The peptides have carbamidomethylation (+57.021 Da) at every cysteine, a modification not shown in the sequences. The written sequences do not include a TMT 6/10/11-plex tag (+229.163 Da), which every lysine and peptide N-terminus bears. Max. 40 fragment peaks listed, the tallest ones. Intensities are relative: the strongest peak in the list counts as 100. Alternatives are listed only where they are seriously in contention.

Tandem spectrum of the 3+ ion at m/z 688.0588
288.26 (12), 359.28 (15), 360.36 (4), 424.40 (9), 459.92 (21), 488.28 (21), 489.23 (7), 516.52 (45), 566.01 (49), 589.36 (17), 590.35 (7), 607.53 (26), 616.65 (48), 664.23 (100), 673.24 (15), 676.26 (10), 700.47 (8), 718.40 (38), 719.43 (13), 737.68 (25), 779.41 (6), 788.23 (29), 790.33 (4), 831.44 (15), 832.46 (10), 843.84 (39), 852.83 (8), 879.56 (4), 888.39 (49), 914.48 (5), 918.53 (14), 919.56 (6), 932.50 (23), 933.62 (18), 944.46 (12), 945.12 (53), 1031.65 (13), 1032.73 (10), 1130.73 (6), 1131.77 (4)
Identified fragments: b12-18^2 664.23, b16^2 888.39, b10^2 566.01, b11^2 616.65, b9^2 or y9^2 516.52, y6 718.40, b14^2 788.23, b11-18^2 607.53, b13^2 737.68, y8 932.50, b8^2 459.92, y4 488.28, y5 589.36, b12^2 673.24, y3 359.28, y7 831.44, b8 918.53, y9 or b9 1031.65, y6 M+1 719.43, y2 288.26, b17^2 944.46, y7 M+1 832.46, b7^2 424.40, b15^2 852.83, y6-18 700.47, y5 M+1 590.35, y4 M+1 489.23, b10 1130.73, b8 M+1 919.56, y8-18 914.48, b6 790.33, b10 M+1 1131.77, y3 M+1 360.36
Possible sequences:
  VSTSSVGALVTLETEAIR [very high]
Monoisotopic mass: 2061.1520 Da
Cleavages seen: 11 of 17
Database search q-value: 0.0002
Source protein: Coiled-coil domain-containing protein (DUF2037) (PAPYR_3287, A0ABQ8UQC3)

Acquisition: Source species: Paratrimastix pyriformis. Conditions of this sample: material: cells; tmt channels: differential centrifugation subcellular fractions (LOPIT). The digesting enzyme was trypsin. Recorded with CID fragmentation (instrument: Orbitrap Fusion). Fragment masses are of low resolution, good to about 0.5 m/z.